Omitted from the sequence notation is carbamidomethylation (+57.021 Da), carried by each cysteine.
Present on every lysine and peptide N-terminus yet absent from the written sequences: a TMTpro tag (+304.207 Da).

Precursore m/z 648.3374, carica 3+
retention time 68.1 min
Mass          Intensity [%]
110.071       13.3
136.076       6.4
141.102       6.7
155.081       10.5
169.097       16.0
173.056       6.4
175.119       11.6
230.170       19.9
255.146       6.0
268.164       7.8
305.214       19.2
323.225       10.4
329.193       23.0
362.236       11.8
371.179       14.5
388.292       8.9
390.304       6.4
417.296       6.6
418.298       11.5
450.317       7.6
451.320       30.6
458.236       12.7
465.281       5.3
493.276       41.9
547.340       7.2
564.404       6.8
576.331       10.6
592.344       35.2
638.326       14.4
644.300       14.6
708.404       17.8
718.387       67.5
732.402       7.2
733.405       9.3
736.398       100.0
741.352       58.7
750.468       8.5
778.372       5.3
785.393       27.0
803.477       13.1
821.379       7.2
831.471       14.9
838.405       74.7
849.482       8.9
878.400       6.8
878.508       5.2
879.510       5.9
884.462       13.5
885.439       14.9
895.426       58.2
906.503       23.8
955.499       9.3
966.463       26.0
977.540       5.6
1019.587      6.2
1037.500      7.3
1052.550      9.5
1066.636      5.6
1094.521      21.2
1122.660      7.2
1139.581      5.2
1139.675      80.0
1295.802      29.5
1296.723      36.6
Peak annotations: 175.119 (y(1)) | 329.193 (y(3)) | 458.236 (y(4)) | 644.300 (y(6)) | 741.352 (y(7)) | 371.179 (y(7)^2) | 838.405 (y(8)) | 895.426 (y(9)) | 966.463 (y(10)) | 1037.500 (y(11)) | 1094.521 (y(12)) | 362.236 (b(1)) | 493.276 (b(2)) | 592.344 (b(3)) | 736.398 (b(5)) | 849.482 (b(6)) | 906.503 (b(7)) | 977.540 (b(8)) | 255.146 (y(2)-17) | 821.379 (y(8)-17) | 878.400 (y(9)-17) | 718.387 (b(5)-18) | 831.471 (b(6)-18) | 465.281 (a(2)) | 708.404 (a(5)) | 878.508 (a(7)) | 155.081 (GP internal) | 305.214 (cleaved tag) | 879.510 (a(7) iso1)
Possible sequences:
#1 GMVGSIGAAGPPGEEGPR	99%
PTMs: only the fixed ones
Molecular formula: C76[13C]7H136N22[15N]2O27S
Matched intensity: 60%
Cleavages seen: 14 of 17
Protein match: Collagen alpha-2(IX) chain (Col9a2, Q07643)
Protein positions: 252-269
Taxon: Mus musculus
Precursor neutral mass: 1941.990 Da

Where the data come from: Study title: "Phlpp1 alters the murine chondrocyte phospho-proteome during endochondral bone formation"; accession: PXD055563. Origin (species): Mus musculus. The sample: material: chondrocytes; extract: total protein (unenriched); fraction: 01. enzyme=trypsin. Source instrument: Orbitrap Fusion Lumos.